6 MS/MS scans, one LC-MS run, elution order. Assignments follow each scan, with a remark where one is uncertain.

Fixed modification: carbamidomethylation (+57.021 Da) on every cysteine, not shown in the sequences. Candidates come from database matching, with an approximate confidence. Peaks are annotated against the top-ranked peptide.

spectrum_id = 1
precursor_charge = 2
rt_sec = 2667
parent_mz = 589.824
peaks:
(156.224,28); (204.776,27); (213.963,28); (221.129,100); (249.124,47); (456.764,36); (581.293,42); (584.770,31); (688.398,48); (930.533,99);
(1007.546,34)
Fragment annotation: 221.129 a2 | 249.124 b2 | 456.764 y8-H2O 2+ | 688.398 y6 | 930.533 y8
Best candidate: TFEIKEGQVK - 60%

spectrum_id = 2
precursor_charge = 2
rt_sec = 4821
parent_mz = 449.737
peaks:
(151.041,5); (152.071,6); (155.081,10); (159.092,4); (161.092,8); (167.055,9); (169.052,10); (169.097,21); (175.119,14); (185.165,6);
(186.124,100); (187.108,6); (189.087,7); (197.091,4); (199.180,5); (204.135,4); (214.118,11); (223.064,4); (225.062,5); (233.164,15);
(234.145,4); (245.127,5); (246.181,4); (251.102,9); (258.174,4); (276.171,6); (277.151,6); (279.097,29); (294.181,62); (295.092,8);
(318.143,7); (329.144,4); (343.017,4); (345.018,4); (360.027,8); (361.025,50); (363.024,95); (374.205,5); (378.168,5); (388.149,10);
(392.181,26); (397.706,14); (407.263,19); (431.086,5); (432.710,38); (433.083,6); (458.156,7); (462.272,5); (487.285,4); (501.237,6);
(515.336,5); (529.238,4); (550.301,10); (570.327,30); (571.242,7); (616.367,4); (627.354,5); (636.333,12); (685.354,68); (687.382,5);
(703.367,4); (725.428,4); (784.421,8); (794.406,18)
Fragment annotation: 186.124 a2 | 197.091 b2-NH3 | 214.118 b2 | 276.171 y2-H2O | 277.151 y2-NH3 | 294.181 y2 | 329.144 b3 | 378.168 int(VDY) | 392.181 int(DYL) | 407.263 y3 | 570.327 y4 | 685.354 y5 | 784.421 y6
Best candidate: NVDYLFK - 99%
Share of listed intensity explained: 39%

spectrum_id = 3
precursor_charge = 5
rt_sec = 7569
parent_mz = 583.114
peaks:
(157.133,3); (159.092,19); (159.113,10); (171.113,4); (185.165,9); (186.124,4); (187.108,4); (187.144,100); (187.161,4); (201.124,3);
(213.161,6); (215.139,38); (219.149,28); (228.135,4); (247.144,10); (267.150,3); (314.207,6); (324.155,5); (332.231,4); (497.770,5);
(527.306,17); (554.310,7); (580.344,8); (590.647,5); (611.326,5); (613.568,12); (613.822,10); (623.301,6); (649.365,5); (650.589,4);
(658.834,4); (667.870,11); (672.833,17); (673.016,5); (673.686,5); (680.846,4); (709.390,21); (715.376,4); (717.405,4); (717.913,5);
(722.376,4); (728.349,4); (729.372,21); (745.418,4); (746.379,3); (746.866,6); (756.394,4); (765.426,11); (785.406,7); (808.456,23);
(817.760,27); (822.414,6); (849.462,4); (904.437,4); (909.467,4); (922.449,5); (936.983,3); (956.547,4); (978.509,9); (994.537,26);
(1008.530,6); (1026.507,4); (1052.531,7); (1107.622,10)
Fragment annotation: 159.092 W immonium | 185.165 int(IV-CO) | 186.124 int(GK) | 187.144 a2 | 213.161 int(IV) | 215.139 b2 | 219.149 int(VF-CO) | 247.144 int(VF) | 314.207 b3 | 324.155 int(EPP) | 332.231 y3 | 497.770 y8 2+ | 554.310 y9 2+ | 580.344 y5 | 709.390 y6 | 756.394 y20 3+ | 765.426 y13 2+ | 785.406 y21 3+ | 808.456 y7 | 817.760 y22 3+ | 994.537 y8 | 1052.531 b19 2+ | 1107.622 y9
Best candidate: TIVFPSTGQHGKEPPEVLWVETFGKK - 90%
Share of listed intensity explained: 61%

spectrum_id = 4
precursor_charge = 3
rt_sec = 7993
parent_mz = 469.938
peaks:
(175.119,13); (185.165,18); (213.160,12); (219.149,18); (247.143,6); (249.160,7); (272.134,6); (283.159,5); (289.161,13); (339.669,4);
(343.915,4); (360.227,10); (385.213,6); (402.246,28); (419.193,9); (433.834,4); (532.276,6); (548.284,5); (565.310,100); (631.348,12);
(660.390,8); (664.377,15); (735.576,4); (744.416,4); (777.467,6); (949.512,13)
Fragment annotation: 175.119 y1 | 185.165 a2 | 213.160 b2 | 219.149 int(FV-CO) | 247.143 int(FV) | 272.134 y2-NH3 | 283.159 y4 2+ | 289.161 y2 | 360.227 b3 | 385.213 y3-NH3 | 402.246 y3 | 419.193 int(FVGD) | 548.284 y4-NH3 | 565.310 y4 | 631.348 b6 | 664.377 y5 | 777.467 y6 | 949.512 y8
Best candidate: VLFVGDLVYINR - 99%
Share of listed intensity explained: 87%

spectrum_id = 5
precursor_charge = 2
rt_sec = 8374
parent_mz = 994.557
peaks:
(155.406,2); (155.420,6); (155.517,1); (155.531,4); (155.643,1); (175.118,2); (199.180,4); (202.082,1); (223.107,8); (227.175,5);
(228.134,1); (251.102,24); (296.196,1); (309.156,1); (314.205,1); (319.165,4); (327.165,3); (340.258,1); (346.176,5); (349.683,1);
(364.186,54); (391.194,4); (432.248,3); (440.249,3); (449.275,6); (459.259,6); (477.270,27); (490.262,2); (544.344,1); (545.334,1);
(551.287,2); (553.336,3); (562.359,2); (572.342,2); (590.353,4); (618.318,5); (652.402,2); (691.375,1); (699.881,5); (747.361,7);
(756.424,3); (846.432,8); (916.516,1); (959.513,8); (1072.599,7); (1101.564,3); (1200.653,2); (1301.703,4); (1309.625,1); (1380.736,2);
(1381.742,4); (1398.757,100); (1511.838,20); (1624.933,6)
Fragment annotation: 175.118 y1 | 199.180 int(II-CO) | 223.107 a2 | 227.175 int(II) | 228.134 int(QV) | 251.102 b2 | 309.156 int(PTQ-H2O) | 327.165 int(PTQ) | 340.258 int(IIL) | 346.176 b3-H2O | 364.186 b3 | 391.194 y3 | 440.249 int(LPTQ) | 449.275 a4 | 459.259 b4-H2O | 477.270 b4 | 490.262 y4 | 553.336 int(PTQLL) | 562.359 a5 | 572.342 b5-H2O | 590.353 b5 | 618.318 y5 | 652.402 int(PTQLLV) | 691.375 y12-NH3 2+ | 699.881 y12 2+ | 747.361 y6 | 756.424 y13 2+ | 846.432 y7 | 916.516 b8 | 959.513 y8 | 1072.599 y9 | 1200.653 y10 | 1301.703 y11 | 1380.736 y12-H2O | 1381.742 y12-NH3 | 1398.757 y12 | 1511.838 y13 | 1624.933 y14
Best candidate: SYIILPTQLLVEQVSER - 99%
Share of listed intensity explained: 91%

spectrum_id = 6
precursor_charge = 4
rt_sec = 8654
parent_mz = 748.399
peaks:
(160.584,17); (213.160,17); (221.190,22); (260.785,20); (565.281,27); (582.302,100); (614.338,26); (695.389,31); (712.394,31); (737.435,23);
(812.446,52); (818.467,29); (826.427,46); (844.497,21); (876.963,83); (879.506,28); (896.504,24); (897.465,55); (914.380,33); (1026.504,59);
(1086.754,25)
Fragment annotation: 213.160 int(VL) | 565.281 y4-NH3 | 582.302 y4 | 614.338 b11 2+ | 695.389 y5 | 712.394 b13 2+ | 812.446 b15 2+ | 826.427 y6 | 876.963 b16 2+ | 897.465 y7 | 1026.504 y8
Best candidate: KVVYVDHIATTPVAEEVLEAMLPYFR - 90%
Share of listed intensity explained: 68%

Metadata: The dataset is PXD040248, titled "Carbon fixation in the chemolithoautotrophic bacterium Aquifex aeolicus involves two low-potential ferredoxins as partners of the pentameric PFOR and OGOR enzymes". Biological source: Aquifex aeolicus. Sample conditions: strain: VF5; material: cells; medium: SME mineral medium with H2/CO2 and thiosulfate; time: late exponential phase; extract: soluble fraction. Digested with trypsin. Spectra were acquired by HCD fragmentation; the instrument was Q Exactive.